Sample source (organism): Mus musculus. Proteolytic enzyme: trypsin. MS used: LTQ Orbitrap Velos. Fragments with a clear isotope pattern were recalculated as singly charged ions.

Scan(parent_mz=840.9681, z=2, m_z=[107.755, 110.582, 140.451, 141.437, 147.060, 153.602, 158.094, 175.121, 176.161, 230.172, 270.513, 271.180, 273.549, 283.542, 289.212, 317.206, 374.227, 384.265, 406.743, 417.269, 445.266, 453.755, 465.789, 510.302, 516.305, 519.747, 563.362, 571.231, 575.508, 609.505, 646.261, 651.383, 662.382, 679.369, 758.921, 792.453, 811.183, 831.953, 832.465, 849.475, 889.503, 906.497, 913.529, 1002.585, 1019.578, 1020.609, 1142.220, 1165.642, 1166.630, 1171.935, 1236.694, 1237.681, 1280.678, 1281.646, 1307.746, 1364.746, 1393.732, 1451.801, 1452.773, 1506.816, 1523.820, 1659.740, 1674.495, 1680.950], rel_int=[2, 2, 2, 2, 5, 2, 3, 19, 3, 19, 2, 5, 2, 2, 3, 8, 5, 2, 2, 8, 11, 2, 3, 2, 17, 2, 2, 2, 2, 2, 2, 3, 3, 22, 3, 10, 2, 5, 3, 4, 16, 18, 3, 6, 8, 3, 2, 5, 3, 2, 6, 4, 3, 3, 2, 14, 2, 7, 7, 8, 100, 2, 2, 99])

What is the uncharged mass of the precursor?
Evaluating 2 × (m/z − 1.00728) gives 1679.922 Da.

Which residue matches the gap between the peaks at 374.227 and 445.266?
The residue matching the gap of 71.039 is alanine (A), residue mass 71.037.

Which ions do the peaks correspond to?
y1+ +R: 175.12
y8+: 889.50
y9+ +I: 1002.59
y10+ +Y: 1165.64
y11+ +A: 1236.69
y13+ +GA: 1364.75
b1+ +(tmt)-S: 317.21
b2+ +G: 374.23
b3+ +A: 445.27
b4+ +A: 516.31
b5+ +Y: 679.37
b6+ +I: 792.45
b7+ +G: 849.48
b8+ +G: 906.50
b9+ +I: 1019.58
b11+ +C(pam)S: 1280.68
b12+ +L: 1393.73
b13+ +L: 1506.82
y1-NH3+: 158.09
y2-NH3+: 271.18
y3-NH3+: 384.27
a1+: 289.21
a3+: 417.27
parent+: 1680.95
whole tag: 230.17

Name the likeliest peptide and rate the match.
(tmt)-SGAAYIGGIC(pam)SLLR (0.99)

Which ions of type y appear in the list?
y1, y8, y9, y10, y11 and y13.

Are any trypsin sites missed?
No missed cleavages.

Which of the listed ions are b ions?
b1, b2, b3, b4, b5, b6, b7, b8, b9, b11, b12 and b13.